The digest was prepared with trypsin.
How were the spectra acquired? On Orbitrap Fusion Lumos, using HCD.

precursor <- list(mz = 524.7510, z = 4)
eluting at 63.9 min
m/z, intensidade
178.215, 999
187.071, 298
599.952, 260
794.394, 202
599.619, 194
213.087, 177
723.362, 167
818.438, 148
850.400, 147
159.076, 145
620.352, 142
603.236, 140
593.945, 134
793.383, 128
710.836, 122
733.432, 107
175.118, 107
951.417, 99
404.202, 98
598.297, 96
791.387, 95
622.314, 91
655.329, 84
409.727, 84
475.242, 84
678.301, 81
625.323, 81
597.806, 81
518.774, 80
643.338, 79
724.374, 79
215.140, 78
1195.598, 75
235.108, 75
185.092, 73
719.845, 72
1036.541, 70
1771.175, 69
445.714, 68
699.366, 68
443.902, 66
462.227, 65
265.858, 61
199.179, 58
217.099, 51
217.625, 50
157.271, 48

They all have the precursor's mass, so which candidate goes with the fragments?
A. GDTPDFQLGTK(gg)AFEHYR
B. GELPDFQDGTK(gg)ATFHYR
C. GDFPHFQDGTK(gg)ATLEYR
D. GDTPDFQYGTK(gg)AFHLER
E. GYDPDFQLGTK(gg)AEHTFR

GELPDFQDGTK(gg)ATFHYR (B). Number of matched b and y ions: 2 for A, 12 for B, 1 for C, 1 for D and 1 for E.

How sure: very strong
Identified fragments: {"b2": 187.071, "y14(3+) iso1": 599.952, "y6": 794.394, "y14(3+)": 599.619, "y5": 723.362, "y13(2+)": 850.400, "a2": 159.076, "y11-NH3(2+)": 710.836, "y1": 175.118, "y4": 622.314, "y10(2+)": 655.329, "y3": 475.242, "y9(2+)": 597.806, "y7(2+)": 518.774, "y7": 1036.541}